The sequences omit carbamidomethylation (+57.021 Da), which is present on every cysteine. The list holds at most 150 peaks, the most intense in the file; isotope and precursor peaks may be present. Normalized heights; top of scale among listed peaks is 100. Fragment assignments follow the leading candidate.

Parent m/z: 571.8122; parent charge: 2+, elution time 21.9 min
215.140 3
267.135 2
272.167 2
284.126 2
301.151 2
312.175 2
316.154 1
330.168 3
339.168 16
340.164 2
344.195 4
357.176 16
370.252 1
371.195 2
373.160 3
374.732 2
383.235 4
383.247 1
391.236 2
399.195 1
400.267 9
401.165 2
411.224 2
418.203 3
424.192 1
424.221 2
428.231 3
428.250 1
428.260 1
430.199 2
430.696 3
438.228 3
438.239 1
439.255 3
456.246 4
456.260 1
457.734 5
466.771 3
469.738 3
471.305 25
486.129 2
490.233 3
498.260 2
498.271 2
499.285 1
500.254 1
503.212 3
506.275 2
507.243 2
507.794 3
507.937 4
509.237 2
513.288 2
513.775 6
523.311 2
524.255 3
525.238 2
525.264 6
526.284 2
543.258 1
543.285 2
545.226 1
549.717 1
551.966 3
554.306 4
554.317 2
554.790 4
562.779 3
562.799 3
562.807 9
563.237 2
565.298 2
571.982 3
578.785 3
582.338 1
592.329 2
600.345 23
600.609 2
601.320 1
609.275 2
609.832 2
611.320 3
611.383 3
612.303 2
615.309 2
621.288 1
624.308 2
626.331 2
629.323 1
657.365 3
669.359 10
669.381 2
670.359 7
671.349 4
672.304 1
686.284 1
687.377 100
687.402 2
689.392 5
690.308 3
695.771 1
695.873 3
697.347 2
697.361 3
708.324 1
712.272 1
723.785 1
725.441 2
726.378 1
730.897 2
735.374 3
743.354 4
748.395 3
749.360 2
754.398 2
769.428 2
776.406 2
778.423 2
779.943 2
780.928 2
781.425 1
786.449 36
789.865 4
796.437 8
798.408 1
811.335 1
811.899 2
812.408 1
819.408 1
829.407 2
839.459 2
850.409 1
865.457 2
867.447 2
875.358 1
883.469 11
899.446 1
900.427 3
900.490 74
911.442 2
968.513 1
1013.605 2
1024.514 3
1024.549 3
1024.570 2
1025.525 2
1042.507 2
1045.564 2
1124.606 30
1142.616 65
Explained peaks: 272.167 [y2 +PR], 400.267 [y3 +K], 471.305 [y4 +A], 600.345 [y5 +E], 687.377 [y6 +S], 344.195 [y6^2], 786.449 [y7 +V], 900.490 [y8 +N], 357.176 [b3 +ELN], 456.246 [b4 +V], 543.285 [b5 +S], 743.354 [b7 +EA], 968.513 [b9 +KP], 383.235 [y3-NH3], 582.338 [y5-H2O], 669.359 [y6-H2O], 769.428 [y7-NH3], 883.469 [y8-NH3], 339.168 [b3-H2O], 438.228 [b4-H2O], 525.264 [b5-H2O], 215.140 [a2], 428.250 [a4], 562.807 [prec-H2O^2], 1142.616 [prec], 301.151 [internal-NVS], 670.359 [y6-H2O isotope]
Candidates:
1. ELNVSEAKPR	high, 99%
Modified residues: none
Monoisotopic mass: 1141.6091 Da
Precursor mass error: +0.6 ppm
Intensity explained: 59%
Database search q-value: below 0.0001
Source protein: RNA-binding protein (D1631_10345, A0A3M7TI25)
Protein positions: 70-79
Protein's organism: Chryseobacterium nematophagum
Neutral mass: 1141.610 Da

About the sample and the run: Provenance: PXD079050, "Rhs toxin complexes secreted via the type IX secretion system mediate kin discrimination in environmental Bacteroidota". organism=Chryseobacterium nematophagum. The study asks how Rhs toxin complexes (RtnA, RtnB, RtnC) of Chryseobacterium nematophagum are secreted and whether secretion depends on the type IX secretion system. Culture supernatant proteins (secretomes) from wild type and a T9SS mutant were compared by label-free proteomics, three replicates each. The sample: material: culture supernatant (secreted proteins); genotype: wild type; time: overnight culture; extract: TCA precipitation. The digesting enzyme was trypsin. MS instrument: timsTOF HT.